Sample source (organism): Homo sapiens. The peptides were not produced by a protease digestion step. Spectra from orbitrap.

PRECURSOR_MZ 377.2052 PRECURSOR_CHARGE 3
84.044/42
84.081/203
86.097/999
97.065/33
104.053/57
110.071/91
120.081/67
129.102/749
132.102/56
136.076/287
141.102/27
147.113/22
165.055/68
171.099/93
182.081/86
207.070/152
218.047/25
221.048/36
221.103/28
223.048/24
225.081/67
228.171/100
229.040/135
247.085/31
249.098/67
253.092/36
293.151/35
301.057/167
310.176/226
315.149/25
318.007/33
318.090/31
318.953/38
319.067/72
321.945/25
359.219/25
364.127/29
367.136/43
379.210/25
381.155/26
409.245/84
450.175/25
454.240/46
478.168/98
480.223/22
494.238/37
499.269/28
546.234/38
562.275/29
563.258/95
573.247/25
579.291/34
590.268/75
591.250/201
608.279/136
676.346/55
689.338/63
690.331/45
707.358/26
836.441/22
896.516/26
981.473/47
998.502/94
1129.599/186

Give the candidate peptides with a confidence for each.
1. LQHDNIVKY 99%

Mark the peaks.
imm. Q-NH3 = 84.04, imm. K-NH3 = 84.08, imm. L/I = 86.10, imm. H = 110.07, imm. Y = 136.08, y1 = 182.08, int VK = 228.17, int HD = 253.09, y2-NH3 = 293.15, y2 = 310.18, int HDN = 367.14, b3 = 379.21, int QHD = 381.16, y3 = 409.25, int HDNI = 480.22, b4 = 494.24, b5-H2O = 590.27, b5-NH3 = 591.25, b5 = 608.28, y8-H2O = 998.50, parent = 1129.60

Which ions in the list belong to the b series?
b3, b4 and b5.